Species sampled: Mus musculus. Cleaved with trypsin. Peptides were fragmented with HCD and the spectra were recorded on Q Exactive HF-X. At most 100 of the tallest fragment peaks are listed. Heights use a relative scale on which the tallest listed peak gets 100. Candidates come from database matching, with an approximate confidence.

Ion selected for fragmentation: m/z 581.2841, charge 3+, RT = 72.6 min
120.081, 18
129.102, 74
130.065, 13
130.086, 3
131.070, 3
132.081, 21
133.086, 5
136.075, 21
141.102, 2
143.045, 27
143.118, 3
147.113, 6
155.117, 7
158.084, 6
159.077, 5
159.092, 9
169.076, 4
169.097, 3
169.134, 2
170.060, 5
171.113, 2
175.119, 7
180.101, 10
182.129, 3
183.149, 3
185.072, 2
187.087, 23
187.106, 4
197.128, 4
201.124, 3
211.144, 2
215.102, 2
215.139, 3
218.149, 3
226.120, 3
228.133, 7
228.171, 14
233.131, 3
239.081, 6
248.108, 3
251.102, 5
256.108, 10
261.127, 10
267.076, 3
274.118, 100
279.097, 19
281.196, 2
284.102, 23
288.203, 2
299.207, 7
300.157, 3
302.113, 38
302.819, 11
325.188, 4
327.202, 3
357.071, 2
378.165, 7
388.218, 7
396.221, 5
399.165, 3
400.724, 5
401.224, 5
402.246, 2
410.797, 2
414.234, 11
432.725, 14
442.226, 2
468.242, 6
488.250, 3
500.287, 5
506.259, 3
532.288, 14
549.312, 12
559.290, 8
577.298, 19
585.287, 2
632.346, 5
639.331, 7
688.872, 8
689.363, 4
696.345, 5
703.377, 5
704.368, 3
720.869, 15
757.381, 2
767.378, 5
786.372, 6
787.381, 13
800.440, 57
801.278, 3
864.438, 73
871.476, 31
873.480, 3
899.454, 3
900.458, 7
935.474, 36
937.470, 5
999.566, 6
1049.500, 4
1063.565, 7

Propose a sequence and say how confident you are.
DWYDVKAPAM[+15.9949]FNIR - firm

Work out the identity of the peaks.
175.119: y1 +R; 288.203: y2 +I; 402.246: y3 +N; 549.312: y4 +F; 696.345: y5 +M[+15.9949]; 767.378: y6 +A; 864.438: y7 +P; 432.725: y7^2; 935.474: y8 +A; 468.242: y8^2; 1063.565: y9 +K; 532.288: y9^2; 639.331: y11^2 +DV; 720.869: y12^2 +Y; 302.113: b2 +DW; 632.346: y5-64; 800.440: y7-64; 400.724: y7-64^2; 871.476: y8-64; 999.566: y9-64; 500.287: y9-64^2; 688.872: y12-64^2; 284.102: b2-18; 274.118: a2; 299.207: int(VKA); 378.165: int(YDV); 414.234: int(DVKA); 506.259: int(YDVK); 120.081: imm F; 136.075: imm Y; 159.092: imm W

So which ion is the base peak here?
m/z 274.118 is a2: the first 2 residues (DW), charge 1+, minus CO.

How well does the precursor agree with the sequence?
Since the calculated m/z is 581.2837, the error works out to +0.6 ppm.

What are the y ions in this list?
y1, y2, y3, y4, y5, y6, y7, y8, y9, y11 and y12.

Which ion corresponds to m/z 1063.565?
The ion y9 accounts for m/z 1063.565: the last 9 residues (KAPAMFNIR), charge 1+.